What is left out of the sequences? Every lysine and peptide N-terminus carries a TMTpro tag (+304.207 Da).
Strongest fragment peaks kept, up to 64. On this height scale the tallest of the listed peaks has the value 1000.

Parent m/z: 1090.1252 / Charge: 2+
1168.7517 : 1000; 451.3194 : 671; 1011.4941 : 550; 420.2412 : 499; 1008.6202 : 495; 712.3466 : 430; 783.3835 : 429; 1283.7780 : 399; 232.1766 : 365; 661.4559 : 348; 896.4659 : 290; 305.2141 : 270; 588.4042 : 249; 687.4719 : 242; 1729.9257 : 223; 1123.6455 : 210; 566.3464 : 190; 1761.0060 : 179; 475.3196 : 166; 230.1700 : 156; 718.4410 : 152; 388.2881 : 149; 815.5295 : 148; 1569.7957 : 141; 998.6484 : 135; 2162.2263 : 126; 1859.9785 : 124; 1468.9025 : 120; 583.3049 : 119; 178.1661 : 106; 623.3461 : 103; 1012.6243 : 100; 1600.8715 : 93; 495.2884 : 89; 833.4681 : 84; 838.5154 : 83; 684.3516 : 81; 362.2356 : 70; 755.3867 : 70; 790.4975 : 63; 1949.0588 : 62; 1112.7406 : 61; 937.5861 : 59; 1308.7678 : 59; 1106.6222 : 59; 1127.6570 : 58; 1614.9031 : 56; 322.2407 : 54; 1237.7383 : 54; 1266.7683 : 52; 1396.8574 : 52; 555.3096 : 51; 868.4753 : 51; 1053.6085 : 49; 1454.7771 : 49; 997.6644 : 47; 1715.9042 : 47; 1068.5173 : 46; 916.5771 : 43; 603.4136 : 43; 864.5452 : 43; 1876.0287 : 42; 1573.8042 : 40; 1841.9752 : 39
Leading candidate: DYEALN[Deamidated]GLKDK [very high]
Formula: C79[13C]21H162N16[15N]6O30
Theoretical neutral mass: 2178.2354 Da
Share of listed intensity explained: 52%
Bond coverage: 10 of 10
Residues whose order the peaks leave open: none
Marked peaks: {"451.3194": "y1", "566.3464": "y2", "998.6484": "y3", "1168.7517": "y5", "1283.7780": "y6", "1396.8574": "y7", "420.2412": "b1", "583.3049": "b2", "712.3466": "b3", "783.3835": "b4", "896.4659": "b5", "1011.4941": "b6", "1068.5173": "b7", "555.3096": "a2", "684.3516": "a3", "755.3867": "a4", "868.4753": "a5", "603.4136": "internal GLK", "718.4410": "internal N[Deamidated]GLK", "305.2141": "intact tag"}

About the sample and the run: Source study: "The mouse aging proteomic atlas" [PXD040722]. The analysed material came from Mus musculus. Recorded for this sample: strain: C57BL/6J; genotype: wild type; mixed in run: ages 6, 15, 24 and 30 months. The protease used was trypsin. The instrument used was Orbitrap Fusion Lumos.